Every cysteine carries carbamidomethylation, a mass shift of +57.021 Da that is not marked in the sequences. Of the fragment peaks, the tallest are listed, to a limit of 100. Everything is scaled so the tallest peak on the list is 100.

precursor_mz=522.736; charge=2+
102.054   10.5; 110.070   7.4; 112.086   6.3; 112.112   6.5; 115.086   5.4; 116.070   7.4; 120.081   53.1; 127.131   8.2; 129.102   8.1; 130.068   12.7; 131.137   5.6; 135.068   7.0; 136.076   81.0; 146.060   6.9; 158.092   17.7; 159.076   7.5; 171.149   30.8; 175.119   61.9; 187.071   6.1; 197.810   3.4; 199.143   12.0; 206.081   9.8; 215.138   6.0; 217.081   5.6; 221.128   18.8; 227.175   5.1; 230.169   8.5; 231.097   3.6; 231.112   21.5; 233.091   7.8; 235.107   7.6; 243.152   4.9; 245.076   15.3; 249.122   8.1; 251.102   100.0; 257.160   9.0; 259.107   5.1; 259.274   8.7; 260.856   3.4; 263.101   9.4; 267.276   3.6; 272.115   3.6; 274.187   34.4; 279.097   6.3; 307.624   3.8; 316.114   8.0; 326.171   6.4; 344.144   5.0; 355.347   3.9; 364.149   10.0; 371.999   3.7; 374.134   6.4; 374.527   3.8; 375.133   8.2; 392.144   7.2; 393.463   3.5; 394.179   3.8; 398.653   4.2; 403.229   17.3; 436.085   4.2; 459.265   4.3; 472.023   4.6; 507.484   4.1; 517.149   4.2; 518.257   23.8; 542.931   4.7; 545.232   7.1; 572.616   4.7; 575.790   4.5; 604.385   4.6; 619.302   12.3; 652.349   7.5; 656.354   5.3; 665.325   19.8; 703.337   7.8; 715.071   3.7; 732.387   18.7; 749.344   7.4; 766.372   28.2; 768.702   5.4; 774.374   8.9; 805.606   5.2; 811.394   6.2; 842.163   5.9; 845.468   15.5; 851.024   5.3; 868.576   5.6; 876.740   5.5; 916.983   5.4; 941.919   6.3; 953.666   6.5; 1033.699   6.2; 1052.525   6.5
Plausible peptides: {"DYTFDEVR": "99%"}
Formula: C46H65N11O17
Calculated mass: 1043.4560 Da
Bond coverage: 6 of 7
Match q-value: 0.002
From protein: Elongation factor 1 alpha-like protein (MGAL_10B005980, A0A8B6H473)
Residues: 567-574
Organism: Mytilus galloprovincialis
Neutral mass: 1043.457 Da
Peak annotations: {"a(2)": 251.102, "immonium Y": 136.076, "y(1)": 175.119, "immonium F": 120.081, "y(2)": 274.187, "y(6)": 766.372, "y(4)": 518.257, "internal TF-H2O": 231.112, "y(5)": 665.325, "internal TF-CO": 221.128, "y(1)-NH3": 158.092, "y(3)": 403.229, "internal DE": 245.076, "immonium E": 102.054, "internal TFD": 364.149, "internal FD": 263.101, "y(2)-NH3": 257.160, "internal TF": 249.122, "internal FD-CO": 235.107, "y(6)-NH3": 749.344, "internal FDE": 392.144, "internal FDE-H2O": 374.134, "b(2)": 279.097, "immonium R-NH3": 112.086, "internal DE-CO": 217.081, "internal DEV": 344.144}

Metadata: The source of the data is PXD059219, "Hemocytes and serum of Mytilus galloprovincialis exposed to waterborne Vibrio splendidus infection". Sample: Mytilus galloprovincialis. Mediterranean mussels were challenged with waterborne Vibrio splendidus for 24 hours and hemolymph proteomes were compared with unchallenged controls. Hemocytes and serum were analysed separately, each as a TMT 10-plex of 5 control and 5 infected pools, fractionated into 8 high-pH fractions. Protease: trypsin. Instrument: LTQ Orbitrap Elite.